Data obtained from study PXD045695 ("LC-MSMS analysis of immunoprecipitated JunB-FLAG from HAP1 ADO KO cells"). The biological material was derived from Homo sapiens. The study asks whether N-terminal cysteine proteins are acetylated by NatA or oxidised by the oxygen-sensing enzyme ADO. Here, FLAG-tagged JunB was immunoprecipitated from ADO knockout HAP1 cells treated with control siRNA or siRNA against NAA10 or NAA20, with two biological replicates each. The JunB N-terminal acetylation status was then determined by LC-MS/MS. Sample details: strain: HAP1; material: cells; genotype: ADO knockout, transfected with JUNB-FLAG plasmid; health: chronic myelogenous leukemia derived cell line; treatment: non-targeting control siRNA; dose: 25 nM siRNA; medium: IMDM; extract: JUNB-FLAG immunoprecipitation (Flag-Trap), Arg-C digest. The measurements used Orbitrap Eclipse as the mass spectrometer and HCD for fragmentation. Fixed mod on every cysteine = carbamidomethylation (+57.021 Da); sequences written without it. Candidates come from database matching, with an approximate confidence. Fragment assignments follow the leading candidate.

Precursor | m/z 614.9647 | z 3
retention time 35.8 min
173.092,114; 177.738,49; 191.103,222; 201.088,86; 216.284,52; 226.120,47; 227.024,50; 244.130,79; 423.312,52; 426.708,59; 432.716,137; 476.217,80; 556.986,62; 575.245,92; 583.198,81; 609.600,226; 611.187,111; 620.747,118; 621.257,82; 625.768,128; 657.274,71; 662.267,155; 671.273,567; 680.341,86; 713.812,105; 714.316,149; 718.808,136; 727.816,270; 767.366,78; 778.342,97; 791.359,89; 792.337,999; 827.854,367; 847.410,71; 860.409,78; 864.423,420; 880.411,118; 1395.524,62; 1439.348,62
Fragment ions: 432.72 y7²⁺; 680.34 y5; 767.37 y6; 847.41 y7-NH3; 864.42 y7; 880.41 b8
First choice: NSMNKTGFVPSNYVER
ID confidence: fairly confident
Modified residues: none; Precursor error: -0.4 ppm; Species: Homo sapiens; Measured neutral mass: 1841.872 Da; Order not shown by the fragments: N1-F8, N12-R16